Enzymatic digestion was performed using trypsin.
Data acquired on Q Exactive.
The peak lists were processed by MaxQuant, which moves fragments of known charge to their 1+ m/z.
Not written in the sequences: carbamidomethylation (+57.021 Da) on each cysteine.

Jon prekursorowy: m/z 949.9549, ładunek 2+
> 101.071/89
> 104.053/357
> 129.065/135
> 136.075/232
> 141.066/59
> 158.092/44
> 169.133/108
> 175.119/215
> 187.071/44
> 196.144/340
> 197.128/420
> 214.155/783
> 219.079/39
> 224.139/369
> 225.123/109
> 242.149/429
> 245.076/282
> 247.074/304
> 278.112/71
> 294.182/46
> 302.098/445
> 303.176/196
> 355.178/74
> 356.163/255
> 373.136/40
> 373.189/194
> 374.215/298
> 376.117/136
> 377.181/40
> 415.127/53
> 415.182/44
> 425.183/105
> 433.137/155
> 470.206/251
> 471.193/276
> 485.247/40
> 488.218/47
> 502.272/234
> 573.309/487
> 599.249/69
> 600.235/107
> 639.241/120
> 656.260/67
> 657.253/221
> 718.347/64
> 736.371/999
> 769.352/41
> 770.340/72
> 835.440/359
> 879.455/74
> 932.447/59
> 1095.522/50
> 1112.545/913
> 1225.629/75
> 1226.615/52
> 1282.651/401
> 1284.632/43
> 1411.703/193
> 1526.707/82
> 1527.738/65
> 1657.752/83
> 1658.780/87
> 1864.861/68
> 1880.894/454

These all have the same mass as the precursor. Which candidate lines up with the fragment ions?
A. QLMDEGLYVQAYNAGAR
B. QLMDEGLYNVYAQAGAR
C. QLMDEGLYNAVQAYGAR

B (QLMDEGLYNVYAQAGAR).

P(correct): 99%
Explained peaks: 736.371: y7+, 1112.545: y10+, 214.155: a2+, 573.309: y6+, 302.098: int. DEG, 242.149: b2+, 1282.651: y12+, 224.139: b2-H2O+, 835.440: y8+, 104.053: immonium M, 247.074: int. MD, 374.215: y4+, 245.076: int. DE, 471.193: b4-NH3+, 356.163: b3-NH3+, 470.206: b4-H2O+, 502.272: y5+, 136.075: immonium Y, 657.253: b6-NH3+, 175.119: y1+, 303.176: y3+, 373.189: b3+, 1411.703: y13+, 433.137: int. MDEG, 376.117: int. MDE, 129.065: int. AG, 225.123: b2-NH3+, 600.235: b5-NH3+, 101.071: a1+, 1657.752: y15+, 1526.707: y14+, 1225.629: y11+, 355.178: b3-H2O+, 770.340: b7-NH3+, 278.112: int. YN, 599.249: b5-H2O+, 1095.522: y10-NH3+, 488.218: b4+, 158.092: y1-NH3+, 187.071: int. EG, 415.182: int. DEGL, 769.352: b7-H2O+, 485.247: y5-NH3+, 377.181: int. YNV, 219.079: int. MD-CO